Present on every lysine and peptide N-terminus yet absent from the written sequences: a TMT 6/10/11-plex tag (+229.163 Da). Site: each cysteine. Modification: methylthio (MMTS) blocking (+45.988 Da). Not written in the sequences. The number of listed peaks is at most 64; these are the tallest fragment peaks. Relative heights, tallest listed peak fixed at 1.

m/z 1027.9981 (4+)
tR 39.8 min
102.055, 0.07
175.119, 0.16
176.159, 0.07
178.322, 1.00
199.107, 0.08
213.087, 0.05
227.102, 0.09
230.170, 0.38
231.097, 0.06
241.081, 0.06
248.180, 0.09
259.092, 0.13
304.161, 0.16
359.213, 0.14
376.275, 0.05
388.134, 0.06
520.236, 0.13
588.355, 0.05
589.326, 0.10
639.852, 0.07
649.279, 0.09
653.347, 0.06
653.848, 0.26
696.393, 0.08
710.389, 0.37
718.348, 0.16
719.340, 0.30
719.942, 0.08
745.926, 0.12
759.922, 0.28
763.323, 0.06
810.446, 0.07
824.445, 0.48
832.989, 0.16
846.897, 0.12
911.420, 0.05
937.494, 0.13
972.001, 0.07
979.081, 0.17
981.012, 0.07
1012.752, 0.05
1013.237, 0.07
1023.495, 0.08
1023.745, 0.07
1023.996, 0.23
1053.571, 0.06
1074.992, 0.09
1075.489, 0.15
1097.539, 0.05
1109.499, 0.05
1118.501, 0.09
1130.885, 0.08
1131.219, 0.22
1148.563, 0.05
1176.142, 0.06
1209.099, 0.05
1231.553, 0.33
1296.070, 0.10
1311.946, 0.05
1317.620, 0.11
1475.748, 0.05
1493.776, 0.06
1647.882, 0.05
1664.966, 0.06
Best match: ETGSDTKELVEPESPTEEQEQ(deam)GKENESEER
Match probability: 0.80
Alternative assignments: ETGSDTKELVEPESPTEEQ(deam)EQGKENESEER (0.10); ETGSDTKELVEPESPTEEQEQGKEN(deam)ESEER (0.05)
Source protein: Smoothelin-like protein 1 (Smtnl1, Q99LM3)
What each peak is (top candidate): y1 175.12, y2 304.16, y4 520.24, y5 649.28, y6 763.32, y10²⁺ 718.35, y12²⁺ 846.90, y13²⁺ 911.42, y16²⁺ 1074.99, y17²⁺ 1118.50, y19²⁺ 1231.55, y20²⁺ 1296.07, y25³⁺ 1130.89, b1 359.21, b5 719.34, b7²⁺ 589.33, b8²⁺ 653.85, b9²⁺ 710.39, b10²⁺ 759.92, b11 1647.88, b11²⁺ 824.45, b13²⁺ 937.49, b14²⁺ 981.01, b18²⁺ 1209.10, y17-H2O²⁺ 1109.50, b14-H2O²⁺ 972.00, parent-H2O⁴⁺ 1023.50, parent-NH3⁴⁺ 1023.75, int PT 199.11, int TE-H2O 213.09, int EP 227.10, int TE 231.10, int EE-H2O 241.08, int EE 259.09, int TKE 588.36, imm E 102.06, tag ion 230.17, parent-NH3⁴⁺+i 1024.00, y16²⁺+i 1075.49, y25³⁺+i 1131.22

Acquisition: The sample was obtained from Mus musculus. Conditions of this sample: strain: C57BL/6J; material: quadriceps muscle; extract: TiO2 phosphopeptide enrichment (acetyl-lysine flow-through); sex: female; mixed groups: young, aged, aged + Corylin, pooled reference. For digestion, trypsin was used. The instrument was Orbitrap Fusion Lumos.